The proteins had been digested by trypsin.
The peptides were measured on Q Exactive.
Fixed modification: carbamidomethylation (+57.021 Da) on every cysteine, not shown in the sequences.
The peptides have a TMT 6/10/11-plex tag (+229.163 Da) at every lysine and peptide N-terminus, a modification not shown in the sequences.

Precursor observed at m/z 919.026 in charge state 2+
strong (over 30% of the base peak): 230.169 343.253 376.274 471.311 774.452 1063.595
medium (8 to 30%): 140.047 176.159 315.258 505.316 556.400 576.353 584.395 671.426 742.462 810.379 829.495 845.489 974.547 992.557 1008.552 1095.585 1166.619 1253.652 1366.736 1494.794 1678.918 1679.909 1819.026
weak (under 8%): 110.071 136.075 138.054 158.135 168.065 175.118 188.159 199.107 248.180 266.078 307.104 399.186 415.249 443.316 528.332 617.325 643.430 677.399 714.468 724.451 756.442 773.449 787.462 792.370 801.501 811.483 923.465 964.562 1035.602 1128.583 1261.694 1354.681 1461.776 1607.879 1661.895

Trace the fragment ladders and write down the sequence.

Precursor m/z 919.026, charge 2+, neutral mass 1836.037 Da.

Reading from the C-terminal end, the y series starts at water plus a proton (19.018):
y1 376.274: +357.256 = K(+229.16)
y2 505.316: +129.042 = E
y3 576.353: +71.037 = A
y4 677.399: +101.046 = T
y5 774.452: +97.053 = P
y6 845.489: +71.037 = A
y7 1008.552: +163.063 = Y
y8 1095.585: +87.033 = S
y9 1166.619: +71.034 = A
y10 1253.652: +87.033 = S
y11 1366.736: +113.084 = L/I
y12 1494.794: +128.058 = Q
From: last y ion; to: whole peptide (MH+); difference: 342.25 = L/I with the terminal +229.16

b series (read from the N-terminus; start 1.007, a proton):
b1 343.253: +342.246 = L/I with the terminal +229.16
b2 471.311: +128.058 = Q
b3 584.395: +113.084 = L/I
b4 671.426: +87.031 = S
b5 742.462: +71.036 = A
b6 829.495: +87.033 = S
b7 992.557: +163.062 = Y
b8 1063.595: +71.038 = A
b10 1261.694: +198.099 = possibly P + T (order not shown)
b12 1461.776: +200.082 = possibly A + E (order not shown)
MH+ less water exceeds the last b ion by 357.26, corresponding to K(+229.16)

The match is IQISASYAPTAEK (calculated mass 1836.040 Da). Caveat: nothing in these steps tells L from I.

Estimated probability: 0.99
Peak identities:
136.075 imm Y
199.107 internal PT
230.169 tag ion
315.258 a1
343.253 b1
376.274 y1
399.186 internal PTAE
443.316 a2
471.311 b2
505.316 y2
556.400 a3
576.353 y3
584.395 b3
643.430 a4
671.426 b4
677.399 y4
714.468 a5
724.451 b5-H2O
742.462 b5
756.442 y5-H2O
774.452 y5
801.501 a6
811.483 b6-H2O
829.495 b6
845.489 y6
964.562 a7
974.547 b7-H2O
992.557 b7
1008.552 y7
1035.602 a8
1063.595 b8
1095.585 y8
1166.619 y9
1253.652 y10
1261.694 b10
1366.736 y11
1461.776 b12
1494.794 y12